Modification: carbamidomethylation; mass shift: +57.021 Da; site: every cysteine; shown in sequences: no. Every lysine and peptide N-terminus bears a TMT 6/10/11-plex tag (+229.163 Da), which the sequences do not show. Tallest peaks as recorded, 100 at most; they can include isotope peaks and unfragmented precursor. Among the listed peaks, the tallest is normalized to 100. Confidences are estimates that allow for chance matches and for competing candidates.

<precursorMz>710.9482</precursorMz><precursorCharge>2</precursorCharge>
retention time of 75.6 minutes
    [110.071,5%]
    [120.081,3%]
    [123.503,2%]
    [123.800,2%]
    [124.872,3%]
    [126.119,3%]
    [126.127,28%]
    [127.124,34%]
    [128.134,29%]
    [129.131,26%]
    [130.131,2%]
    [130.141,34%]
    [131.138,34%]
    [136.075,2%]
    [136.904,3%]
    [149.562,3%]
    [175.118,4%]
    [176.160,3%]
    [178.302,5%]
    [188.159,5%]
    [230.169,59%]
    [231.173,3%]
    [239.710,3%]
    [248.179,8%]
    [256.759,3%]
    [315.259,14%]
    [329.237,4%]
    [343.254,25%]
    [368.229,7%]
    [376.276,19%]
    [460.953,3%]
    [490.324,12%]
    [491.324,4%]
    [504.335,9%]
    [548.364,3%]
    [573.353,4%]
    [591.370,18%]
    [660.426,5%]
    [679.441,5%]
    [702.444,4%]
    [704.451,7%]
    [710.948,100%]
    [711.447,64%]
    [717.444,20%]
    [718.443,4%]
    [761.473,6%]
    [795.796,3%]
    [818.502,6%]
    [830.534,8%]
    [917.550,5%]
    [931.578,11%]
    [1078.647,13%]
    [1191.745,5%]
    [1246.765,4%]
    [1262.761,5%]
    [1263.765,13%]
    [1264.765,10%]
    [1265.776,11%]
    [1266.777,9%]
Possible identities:
#1 LFTIGGVQK (confidence 0.99)
Formula: C61[13C]8H115N13[15N]2O16
Calculated mass: 1419.8855 Da
Mass error: -2.6 ppm
Intensity explained: 81%
Bond coverage: 8 of 8
Neutral mass: 1419.882 Da
Residues whose order the peaks leave open: none
Fragment annotation: 120.081 imm. F, 126.119 tag reporter, 126.127 tag reporter, 127.124 tag reporter, 128.134 tag reporter, 129.131 tag reporter, 130.131 tag reporter, 130.141 tag reporter, 131.138 tag reporter, 230.169 whole tag, 231.173 whole tag 13C, 315.259 a1, 343.254 b1, 376.276 y1, 490.324 b2, 491.324 b2 13C, 504.335 y2, 573.353 b3-H2O, 591.370 b3, 660.426 y4, 702.444 p-NH3++, 704.451 b4, 710.948 p++, 711.447 p++ 13C, 717.444 y5, 718.443 y5 13C, 761.473 b5, 818.502 b6, 830.534 y6, 931.578 y7, 1078.647 y8

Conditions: The study's record names Homo sapiens and Mus musculus. Sample details: method: TMT isobaric labelling, high pH reversed-phase fractionation, nanoLC-MS/MS DDA; fraction: fraction 7. Enzyme: trypsin. These are HCD spectra.